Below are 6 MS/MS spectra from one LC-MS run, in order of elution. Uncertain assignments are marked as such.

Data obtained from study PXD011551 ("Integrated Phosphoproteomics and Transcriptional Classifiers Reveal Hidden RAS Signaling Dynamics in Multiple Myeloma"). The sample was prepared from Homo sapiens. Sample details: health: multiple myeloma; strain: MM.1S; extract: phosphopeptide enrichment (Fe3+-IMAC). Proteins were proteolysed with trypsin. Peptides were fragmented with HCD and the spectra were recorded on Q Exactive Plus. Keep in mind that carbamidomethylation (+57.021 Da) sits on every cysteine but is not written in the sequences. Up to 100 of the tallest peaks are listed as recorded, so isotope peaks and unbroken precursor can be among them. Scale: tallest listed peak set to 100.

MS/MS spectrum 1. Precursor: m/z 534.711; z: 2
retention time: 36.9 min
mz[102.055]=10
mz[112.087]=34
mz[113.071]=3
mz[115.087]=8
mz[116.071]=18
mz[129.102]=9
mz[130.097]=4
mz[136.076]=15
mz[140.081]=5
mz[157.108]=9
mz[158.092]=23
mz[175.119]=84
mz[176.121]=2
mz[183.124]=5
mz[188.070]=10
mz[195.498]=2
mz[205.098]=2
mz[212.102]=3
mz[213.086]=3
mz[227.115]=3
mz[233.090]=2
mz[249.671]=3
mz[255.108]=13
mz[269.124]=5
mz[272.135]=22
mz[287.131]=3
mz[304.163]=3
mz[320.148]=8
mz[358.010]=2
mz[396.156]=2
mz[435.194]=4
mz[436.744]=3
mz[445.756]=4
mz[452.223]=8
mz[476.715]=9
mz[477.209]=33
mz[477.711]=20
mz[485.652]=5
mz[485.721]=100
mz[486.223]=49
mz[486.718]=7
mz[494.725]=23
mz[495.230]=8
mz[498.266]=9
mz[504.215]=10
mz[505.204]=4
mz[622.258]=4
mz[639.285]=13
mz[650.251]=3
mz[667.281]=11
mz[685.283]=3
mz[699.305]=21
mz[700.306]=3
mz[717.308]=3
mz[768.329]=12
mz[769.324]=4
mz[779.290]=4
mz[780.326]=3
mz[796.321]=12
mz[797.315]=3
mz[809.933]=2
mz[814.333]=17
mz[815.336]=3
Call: RDYS(+79.97)YER
How sure: 0.99
Mods: phosphorylation on S4
Chemical formula: C42H62N13O18P
Protein match: Protein PRRC2A (PRRC2A, P48634)
Fragment matches: 102.06 is imm. E, 112.09 is imm. R-17, 136.08 is imm. Y, 157.11 is y1-18, 158.09 is y1-17, 175.12 is y1, 176.12 is y1 isotope, 255.11 is b2-17, 272.14 is b2, 287.13 is y2-17, 304.16 is y2, 435.19 is b3, 485.72 is precursor-98^2+, 486.22 is precursor-98^2+ isotope, 504.22 is b4-98, 667.28 is b5-98, 699.31 is y5-98, 700.31 is y5-98 isotope, 779.29 is y5-18, 796.32 is b6-98, 814.33 is y6-98, 815.34 is y6-98 isotope

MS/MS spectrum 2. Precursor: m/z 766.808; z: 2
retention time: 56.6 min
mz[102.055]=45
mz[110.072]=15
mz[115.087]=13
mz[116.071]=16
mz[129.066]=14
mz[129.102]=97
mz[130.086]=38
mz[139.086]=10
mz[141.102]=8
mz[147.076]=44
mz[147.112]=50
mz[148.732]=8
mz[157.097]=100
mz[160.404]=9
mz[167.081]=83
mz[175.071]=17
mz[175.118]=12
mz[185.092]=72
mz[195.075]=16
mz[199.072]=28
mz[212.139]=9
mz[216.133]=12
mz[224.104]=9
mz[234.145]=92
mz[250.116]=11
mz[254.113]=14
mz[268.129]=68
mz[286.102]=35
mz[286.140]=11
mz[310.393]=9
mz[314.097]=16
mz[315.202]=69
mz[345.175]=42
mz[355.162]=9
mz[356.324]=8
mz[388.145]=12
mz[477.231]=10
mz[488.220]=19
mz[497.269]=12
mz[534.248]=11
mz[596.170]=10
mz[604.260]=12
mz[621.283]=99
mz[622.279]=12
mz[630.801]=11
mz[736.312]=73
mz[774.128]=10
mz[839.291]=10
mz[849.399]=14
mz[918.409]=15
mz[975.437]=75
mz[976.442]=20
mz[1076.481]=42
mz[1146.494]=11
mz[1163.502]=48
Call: SSPSTGS(+79.97)LDSGNESK
How sure: 0.99
Mods: phosphorylation on S7
Chemical formula: C56H94N17O31P
Protein match: Arf-GAP with coiled-coil, ANK repeat and PH domain-containing protein 2 (ACAP2, Q15057)
Fragment matches: 102.06 is imm. E, 129.10 is y1-18, 130.09 is y1-17, 147.08 is a2, 147.11 is y1, 157.10 is internal SP-28, 167.08 is internal SP-18, 175.07 is b2, 185.09 is internal SP, 216.13 is y2-18, 234.15 is y2, 254.11 is b3-18, 268.13 is internal PST-18, 286.14 is internal PST, 345.18 is y3-18, 388.15 is internal SGNE, 477.23 is y4, 488.22 is y10-98^2+, 534.25 is y5, 604.26 is y6-17, 621.28 is y6, 736.31 is y7, 849.40 is y8, 918.41 is y9-98, 975.44 is y10-98, 976.44 is y10-98 isotope, 1076.48 is y11-98

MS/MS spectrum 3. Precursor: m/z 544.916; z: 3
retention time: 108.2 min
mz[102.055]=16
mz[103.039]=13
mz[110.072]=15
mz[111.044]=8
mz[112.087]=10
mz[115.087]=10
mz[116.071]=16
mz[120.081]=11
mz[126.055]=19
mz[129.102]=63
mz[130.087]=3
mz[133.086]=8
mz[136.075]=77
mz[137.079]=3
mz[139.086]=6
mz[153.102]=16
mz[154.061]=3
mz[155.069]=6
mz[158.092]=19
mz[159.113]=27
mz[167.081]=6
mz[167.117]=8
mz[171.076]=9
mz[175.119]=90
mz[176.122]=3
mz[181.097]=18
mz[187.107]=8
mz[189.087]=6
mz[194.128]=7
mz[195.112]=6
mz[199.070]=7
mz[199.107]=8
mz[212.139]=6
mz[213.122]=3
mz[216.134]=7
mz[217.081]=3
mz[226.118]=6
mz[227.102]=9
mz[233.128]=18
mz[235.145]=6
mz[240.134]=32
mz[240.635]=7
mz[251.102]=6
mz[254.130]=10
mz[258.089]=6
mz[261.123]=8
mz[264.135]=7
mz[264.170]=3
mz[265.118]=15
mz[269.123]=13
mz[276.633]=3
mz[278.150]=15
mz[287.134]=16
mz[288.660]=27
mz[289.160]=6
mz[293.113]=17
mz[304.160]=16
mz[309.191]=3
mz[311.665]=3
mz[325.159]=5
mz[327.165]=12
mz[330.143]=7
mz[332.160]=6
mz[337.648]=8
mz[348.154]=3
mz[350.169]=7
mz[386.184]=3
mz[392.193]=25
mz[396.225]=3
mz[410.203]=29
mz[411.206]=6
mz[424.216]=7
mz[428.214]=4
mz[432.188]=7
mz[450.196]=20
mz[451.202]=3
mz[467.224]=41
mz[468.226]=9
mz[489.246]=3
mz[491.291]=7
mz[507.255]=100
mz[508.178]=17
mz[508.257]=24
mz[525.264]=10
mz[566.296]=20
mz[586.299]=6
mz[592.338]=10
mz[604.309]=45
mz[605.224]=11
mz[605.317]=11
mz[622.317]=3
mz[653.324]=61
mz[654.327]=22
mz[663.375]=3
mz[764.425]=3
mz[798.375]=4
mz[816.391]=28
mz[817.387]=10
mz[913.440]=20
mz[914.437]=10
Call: ESKT(+79.97)PPPYSVYER
How sure: 0.80
Alternatives: ES(+79.97)KTPPPYSVYER (prob. 0.15)
The peaks do not settle the modification site.
Protein match: Dedicator of cytokinesis protein 4 (DOCK4, Q8N1I0)
Fragment matches (top candidate): 102.06 is a1, 112.09 is imm. R-17, 136.08 is imm. Y, 137.08 is imm. Y isotope, 158.09 is y1-17, 175.12 is y1, 176.12 is y1 isotope, 189.09 is a2, 199.07 is b2-18, 217.08 is b2, 287.13 is y2-17, 304.16 is y2, 311.67 is b6-98^2+, 327.17 is y5^2+, 330.14 is internal PYS-18, 332.16 is internal YSV-18, 348.15 is internal PYS, 350.17 is internal YSV, 428.21 is b4-98, 450.20 is y3-17, 451.20 is y3-17 isotope, 467.22 is y3, 468.23 is y3 isotope, 508.18 is b4-18, 525.26 is b5-98, 566.30 is y4, 622.32 is b6-98, 653.32 is y5, 654.33 is y5 isotope, 798.38 is y6-18, 816.39 is y6, 913.44 is y7, 914.44 is y7 isotope

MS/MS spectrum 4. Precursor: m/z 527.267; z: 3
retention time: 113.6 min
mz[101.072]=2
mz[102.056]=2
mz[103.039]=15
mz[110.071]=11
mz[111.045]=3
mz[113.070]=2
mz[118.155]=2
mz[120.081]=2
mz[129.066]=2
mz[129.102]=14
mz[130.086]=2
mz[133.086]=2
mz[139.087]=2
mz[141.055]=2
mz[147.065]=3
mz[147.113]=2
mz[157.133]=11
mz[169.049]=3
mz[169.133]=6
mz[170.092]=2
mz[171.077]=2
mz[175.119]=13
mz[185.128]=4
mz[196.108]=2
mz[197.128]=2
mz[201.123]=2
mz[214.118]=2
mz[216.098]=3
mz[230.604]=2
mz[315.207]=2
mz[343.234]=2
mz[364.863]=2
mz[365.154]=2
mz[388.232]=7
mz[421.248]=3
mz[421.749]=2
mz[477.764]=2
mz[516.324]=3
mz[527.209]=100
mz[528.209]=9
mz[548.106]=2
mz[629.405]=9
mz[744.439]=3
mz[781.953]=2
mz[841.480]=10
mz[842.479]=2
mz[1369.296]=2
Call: LAT(+79.97)NTSAPDLKNVR
How sure: 0.35
Alternatives: LATNTS(+79.97)APDLKNVR (prob. 0.30); LATNT(+79.97)SAPDLKNVR (prob. 0.30)
The peaks do not settle the modification site.
Protein match: Microtubule-associated protein 4 (MAP4, P27816)
Fragment matches (top candidate): 157.13 is a2, 175.12 is y1, 185.13 is b2, 315.21 is y5^2+, 388.23 is y3, 421.25 is y7^2+, 421.75 is y7^2+ isotope, 516.32 is y4, 629.41 is y5, 744.44 is y6, 841.48 is y7, 842.48 is y7 isotope

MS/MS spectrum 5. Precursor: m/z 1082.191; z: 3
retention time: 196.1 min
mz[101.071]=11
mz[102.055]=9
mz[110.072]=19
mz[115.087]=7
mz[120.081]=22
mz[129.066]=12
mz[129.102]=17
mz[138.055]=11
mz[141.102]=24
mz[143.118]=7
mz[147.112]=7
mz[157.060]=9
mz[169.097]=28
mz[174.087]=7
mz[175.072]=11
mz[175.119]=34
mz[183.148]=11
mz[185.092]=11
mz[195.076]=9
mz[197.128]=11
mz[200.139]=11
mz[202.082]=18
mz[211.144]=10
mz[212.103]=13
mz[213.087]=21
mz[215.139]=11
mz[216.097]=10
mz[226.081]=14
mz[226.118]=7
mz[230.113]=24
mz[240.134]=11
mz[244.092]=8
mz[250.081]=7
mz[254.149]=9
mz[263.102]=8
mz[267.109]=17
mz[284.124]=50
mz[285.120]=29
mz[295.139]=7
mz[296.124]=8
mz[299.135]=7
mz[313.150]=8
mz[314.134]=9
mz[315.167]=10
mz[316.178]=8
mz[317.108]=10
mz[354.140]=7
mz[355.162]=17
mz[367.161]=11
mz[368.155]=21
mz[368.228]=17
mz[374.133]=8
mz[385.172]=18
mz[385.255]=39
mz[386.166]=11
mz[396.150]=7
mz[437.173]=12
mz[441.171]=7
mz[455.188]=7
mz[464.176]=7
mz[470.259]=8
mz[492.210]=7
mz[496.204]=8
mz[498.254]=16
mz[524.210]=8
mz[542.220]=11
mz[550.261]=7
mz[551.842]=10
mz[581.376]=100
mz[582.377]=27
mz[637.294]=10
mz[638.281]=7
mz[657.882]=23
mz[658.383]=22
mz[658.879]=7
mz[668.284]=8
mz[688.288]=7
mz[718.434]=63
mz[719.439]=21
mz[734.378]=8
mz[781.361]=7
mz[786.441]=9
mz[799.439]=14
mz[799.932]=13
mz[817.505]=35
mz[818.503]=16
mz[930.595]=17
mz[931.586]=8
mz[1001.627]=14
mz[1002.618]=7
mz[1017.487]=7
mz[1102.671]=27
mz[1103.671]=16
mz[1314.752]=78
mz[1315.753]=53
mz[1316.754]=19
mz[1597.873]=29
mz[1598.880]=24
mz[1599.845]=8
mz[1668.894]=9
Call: SSSSQT(+79.97)LTQFDSNIAPADPDTAIVHPVPIR
How sure: 0.35
Alternatives: SSSS(+79.97)QTLTQFDSNIAPADPDTAIVHPVPIR (prob. 0.15); SSSSQTLTQFDS(+79.97)NIAPADPDTAIVHPVPIR (prob. 0.10); SSS(+79.97)SQTLTQFDSNIAPADPDTAIVHPVPIR (prob. 0.10)
The peaks do not settle the modification site.
Fragment matches (top candidate): 101.07 is imm. Q, 110.07 is imm. H, 120.08 is imm. F, 141.10 is internal AP-28, 157.06 is b2-18, 169.10 is internal AP, 174.09 is internal SN-28, 175.07 is b2, 175.12 is y1, 183.15 is internal PI-28, 185.09 is internal DP-28, 197.13 is internal PV, 202.08 is internal SN, 211.14 is internal PI, 212.10 is internal TQ-18, 213.09 is internal DP, 215.14 is internal LT, 216.10 is internal SQ, 230.11 is internal TQ, 240.13 is internal APA, 244.09 is b3-18, 263.10 is internal FD, 284.12 is internal PAD, 296.12 is internal PDT-18, 314.13 is internal PDT, 315.17 is internal SNI, 317.11 is internal DSN, 355.16 is internal APAD, 368.23 is y3-17, 385.17 is internal PDTA, 385.26 is y3, 464.18 is internal FDSN, 492.21 is internal TQFD, 496.20 is internal PADPD, 498.25 is internal PDTAI, 524.21 is internal QT(+79.97)LT, 551.84 is y10^2+, 581.38 is y5, 582.38 is y5 isotope, 657.88 is y12^2+, 658.38 is y12^2+ isotope, 658.88 is y12^2+ 2nd isotope, 718.43 is y6, 719.44 is y6 isotope, 799.44 is y15^2+, 817.51 is y7, 818.50 is y7 isotope, 930.60 is y8, 1001.63 is y9, 1102.67 is y10, 1103.67 is y10 isotope, 1314.75 is y12, 1315.75 is y12 isotope, 1316.75 is y12 2nd isotope, 1597.87 is y15, 1598.88 is y15 isotope, 1668.89 is y16

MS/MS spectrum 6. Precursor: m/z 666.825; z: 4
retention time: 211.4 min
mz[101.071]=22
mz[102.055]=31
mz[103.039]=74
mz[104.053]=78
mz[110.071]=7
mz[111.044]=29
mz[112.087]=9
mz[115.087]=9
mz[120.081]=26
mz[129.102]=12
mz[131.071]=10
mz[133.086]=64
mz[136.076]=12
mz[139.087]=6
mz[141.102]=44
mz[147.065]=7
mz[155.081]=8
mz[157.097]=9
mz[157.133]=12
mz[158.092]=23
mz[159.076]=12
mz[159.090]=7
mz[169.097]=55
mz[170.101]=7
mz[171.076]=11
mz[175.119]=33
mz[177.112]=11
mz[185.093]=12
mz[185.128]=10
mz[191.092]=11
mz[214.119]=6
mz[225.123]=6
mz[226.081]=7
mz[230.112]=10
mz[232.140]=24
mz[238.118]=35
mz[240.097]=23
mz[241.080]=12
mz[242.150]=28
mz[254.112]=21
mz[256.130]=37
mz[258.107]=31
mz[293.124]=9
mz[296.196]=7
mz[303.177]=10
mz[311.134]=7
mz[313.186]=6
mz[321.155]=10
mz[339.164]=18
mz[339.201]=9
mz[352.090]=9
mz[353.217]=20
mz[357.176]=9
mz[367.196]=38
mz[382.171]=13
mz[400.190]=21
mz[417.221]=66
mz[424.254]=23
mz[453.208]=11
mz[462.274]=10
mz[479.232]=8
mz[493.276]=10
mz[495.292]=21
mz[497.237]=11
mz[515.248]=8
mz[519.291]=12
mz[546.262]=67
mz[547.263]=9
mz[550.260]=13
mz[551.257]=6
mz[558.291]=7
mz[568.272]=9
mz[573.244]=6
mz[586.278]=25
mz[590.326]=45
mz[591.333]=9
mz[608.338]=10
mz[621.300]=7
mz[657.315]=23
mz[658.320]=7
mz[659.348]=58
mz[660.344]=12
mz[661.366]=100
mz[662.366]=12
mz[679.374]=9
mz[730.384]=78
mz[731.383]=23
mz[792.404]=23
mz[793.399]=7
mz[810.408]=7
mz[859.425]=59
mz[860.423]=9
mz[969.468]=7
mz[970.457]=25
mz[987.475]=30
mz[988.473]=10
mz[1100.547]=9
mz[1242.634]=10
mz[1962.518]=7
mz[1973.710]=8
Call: PSS(+79.97)LLGAAMPASTSAAALQEALENAGR
How sure: 0.75
Alternatives: PS(+79.97)SLLGAAMPASTSAAALQEALENAGR (prob. 0.25)
The peaks do not settle the modification site.
Protein match: Nuclear pore complex protein Nup155 (NUP155, O75694)
Fragment matches (top candidate): 101.07 is imm. Q, 102.06 is imm. E, 104.05 is imm. M, 112.09 is imm. R-17, 157.10 is a2, 158.09 is y1-17, 175.12 is y1, 185.09 is b2, 214.12 is internal AAA, 230.11 is internal SAA, 232.14 is y2, 238.12 is internal PAS-18, 242.15 is internal LGA, 254.11 is b3-98, 256.13 is internal PAS, 303.18 is y3, 313.19 is internal ALQ, 339.16 is internal LEN-18, 352.09 is b3, 357.18 is internal LEN, 367.20 is b4-98, 400.19 is y4-17, 417.22 is y4, 515.25 is internal PASTSA, 546.26 is y5, 547.26 is y5 isotope, 608.34 is b7-98, 659.35 is y6, 679.37 is b8-98, 730.38 is y7, 731.38 is y7 isotope, 810.41 is b9-98, 859.43 is y8, 860.42 is y8 isotope, 969.47 is y9-18, 970.46 is y9-17, 987.48 is y9, 988.47 is y9 isotope, 1100.55 is y23^2+, 1242.63 is y12